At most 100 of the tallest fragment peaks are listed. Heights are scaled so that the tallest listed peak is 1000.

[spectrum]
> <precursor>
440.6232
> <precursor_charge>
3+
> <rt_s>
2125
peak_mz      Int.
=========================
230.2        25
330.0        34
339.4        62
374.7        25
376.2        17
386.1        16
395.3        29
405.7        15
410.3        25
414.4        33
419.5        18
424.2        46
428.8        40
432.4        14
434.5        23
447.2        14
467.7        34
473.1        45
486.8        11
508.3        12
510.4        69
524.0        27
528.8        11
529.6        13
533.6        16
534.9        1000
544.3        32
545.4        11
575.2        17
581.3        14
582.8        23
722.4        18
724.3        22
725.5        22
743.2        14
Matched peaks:
ion	m/z
b6 2+	424.2
y7 2+	467.7
y2	473.1
Sequence: (+229.16)-RAPPPVPK(+229.16)
ID confidence: strong, 90%
Modified residues: a TMT 6/10/11-plex tag on the N-terminus and a TMT 6/10/11-plex tag on K8
Formula: C56[13C]8H108N14[15N]2O13
Calculated mass: 1318.8491 Da
Precursor mass error: -1.0 ppm
Bond coverage: 2 of 7
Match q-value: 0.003
Protein's organism: Mus musculus
Neutral mass: 1318.848 Da
Order not shown by the fragments: A2-V6, P7-K8

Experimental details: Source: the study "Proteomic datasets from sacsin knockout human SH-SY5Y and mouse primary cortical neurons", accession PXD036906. The sample was obtained from Mus musculus. Cleaved with trypsin. Peptides were fragmented with CID. Low-resolution MS/MS; allow 0.5 m/z on fragment masses.